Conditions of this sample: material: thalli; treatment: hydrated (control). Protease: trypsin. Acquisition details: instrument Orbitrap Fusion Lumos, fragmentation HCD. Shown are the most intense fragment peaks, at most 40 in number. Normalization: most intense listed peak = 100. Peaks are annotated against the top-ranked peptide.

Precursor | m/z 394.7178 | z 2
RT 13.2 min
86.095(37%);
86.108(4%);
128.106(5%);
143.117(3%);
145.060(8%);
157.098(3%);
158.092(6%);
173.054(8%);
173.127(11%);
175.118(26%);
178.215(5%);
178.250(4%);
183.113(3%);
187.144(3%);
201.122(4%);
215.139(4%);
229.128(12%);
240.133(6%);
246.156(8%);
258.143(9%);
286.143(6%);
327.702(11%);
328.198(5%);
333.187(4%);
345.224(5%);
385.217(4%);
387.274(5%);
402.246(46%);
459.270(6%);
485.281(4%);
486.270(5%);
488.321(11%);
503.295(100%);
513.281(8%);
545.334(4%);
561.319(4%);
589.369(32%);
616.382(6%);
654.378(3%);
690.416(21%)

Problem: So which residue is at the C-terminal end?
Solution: Arginine, symbol R.

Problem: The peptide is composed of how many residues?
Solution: A total of 8 residues.

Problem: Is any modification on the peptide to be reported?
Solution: No, none.

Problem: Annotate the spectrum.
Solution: 175.118: y1, 246.156: y2, 345.224: y3, 402.246: y4, 503.295: y5, 616.382: y6, 173.054: b2, 286.143: b3, 158.092: y1-NH3, 229.128: y2-NH3, 328.198: y3-NH3, 385.217: y4-NH3, 485.281: y5-H2O, 486.270: y5-NH3, 145.060: a2, 258.143: a3, 157.098: GV internal, 187.144: LT-CO internal, 215.139: LT internal, 86.095: immonium L/I

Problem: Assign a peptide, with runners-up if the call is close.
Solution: DGLTGVAR
Confidence: almost certain, 99%